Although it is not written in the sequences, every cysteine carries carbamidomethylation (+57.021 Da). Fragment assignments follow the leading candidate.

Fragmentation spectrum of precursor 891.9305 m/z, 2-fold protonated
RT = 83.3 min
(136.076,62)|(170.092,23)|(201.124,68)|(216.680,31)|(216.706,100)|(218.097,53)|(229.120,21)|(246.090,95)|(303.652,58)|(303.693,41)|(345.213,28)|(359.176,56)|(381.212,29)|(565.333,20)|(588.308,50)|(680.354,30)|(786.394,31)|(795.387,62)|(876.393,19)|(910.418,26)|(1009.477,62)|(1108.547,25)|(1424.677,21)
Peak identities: 246.090 is b2 | 201.124 is int. IS | 1009.477 is y9 | 795.387 is y7 | 359.176 is b3 | 218.097 is a2 | 680.354 is y6 | 381.212 is y3 | 910.418 is y8 | 1108.547 is y10 | 1424.677 is y13 | 565.333 is y5
Ranked matches:
  NMISTQVVDN[Deamidated]DLASFK, probability 98%
PTMs: deamidation on N10; Error: -2.3 ppm; Explained intensity: 54%; Protein: ATP-binding cassette domain-containing protein (IGS65_001580, A0AAX1K491); Protein positions: 344-359; Taxon: Streptococcus mutans; Measured neutral mass: 1781.846 Da; Order taken from the database: N1-M2, S4-Q6, L12-A13, S14-K16

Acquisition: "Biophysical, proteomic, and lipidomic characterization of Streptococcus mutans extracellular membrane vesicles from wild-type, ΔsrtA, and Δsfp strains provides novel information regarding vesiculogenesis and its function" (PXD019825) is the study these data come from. This sample is of Streptococcus mutans serotype C origin. The sample: material: cytoplasmic membrane; medium: Terleckyj defined medium; genotype: wild type. Peptides were produced with trypsin as the protease. Instrument = Q Exactive HF.